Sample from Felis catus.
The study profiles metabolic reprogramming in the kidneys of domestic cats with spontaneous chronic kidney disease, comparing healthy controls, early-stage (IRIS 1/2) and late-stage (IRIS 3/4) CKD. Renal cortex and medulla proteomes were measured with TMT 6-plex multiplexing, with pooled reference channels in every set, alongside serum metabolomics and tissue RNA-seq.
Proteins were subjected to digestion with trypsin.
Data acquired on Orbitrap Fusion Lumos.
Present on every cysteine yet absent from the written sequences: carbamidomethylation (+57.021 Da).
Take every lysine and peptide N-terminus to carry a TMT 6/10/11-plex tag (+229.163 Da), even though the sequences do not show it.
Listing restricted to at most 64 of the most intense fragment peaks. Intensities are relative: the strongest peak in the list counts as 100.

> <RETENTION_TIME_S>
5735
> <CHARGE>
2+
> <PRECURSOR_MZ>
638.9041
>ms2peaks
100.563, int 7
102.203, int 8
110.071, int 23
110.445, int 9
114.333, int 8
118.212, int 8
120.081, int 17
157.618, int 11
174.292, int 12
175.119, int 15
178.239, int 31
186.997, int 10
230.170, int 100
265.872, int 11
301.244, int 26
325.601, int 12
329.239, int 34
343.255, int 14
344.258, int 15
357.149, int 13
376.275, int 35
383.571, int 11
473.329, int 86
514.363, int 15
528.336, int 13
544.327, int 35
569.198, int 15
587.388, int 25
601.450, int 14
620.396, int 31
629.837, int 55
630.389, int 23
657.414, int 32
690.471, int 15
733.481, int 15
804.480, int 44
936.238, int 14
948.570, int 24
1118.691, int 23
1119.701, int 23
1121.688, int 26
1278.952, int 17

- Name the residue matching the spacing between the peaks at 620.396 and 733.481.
  The match is leucine or isoleucine (L/I): gap 113.085, residue mass 113.084.

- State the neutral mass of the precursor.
  With 1.00728 as the proton mass, (m/z − 1.00728) × 2 = 1275.794 Da.

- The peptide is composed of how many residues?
  Number of residues: 7.

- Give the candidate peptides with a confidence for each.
  VTNIFPK - 0.99

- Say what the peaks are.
  - whole tag, 230.170
- y2, 473.329
- b5, 804.480
- y1, 376.275
- b3, 544.327
- b1, 329.239
- b4, 657.414
- y3, 620.396
- a1, 301.244
- y6, 948.570
- parent-NH3++, 630.389
- F immonium, 120.081
- y4, 733.481

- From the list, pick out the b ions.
  b1, b3, b4 and b5.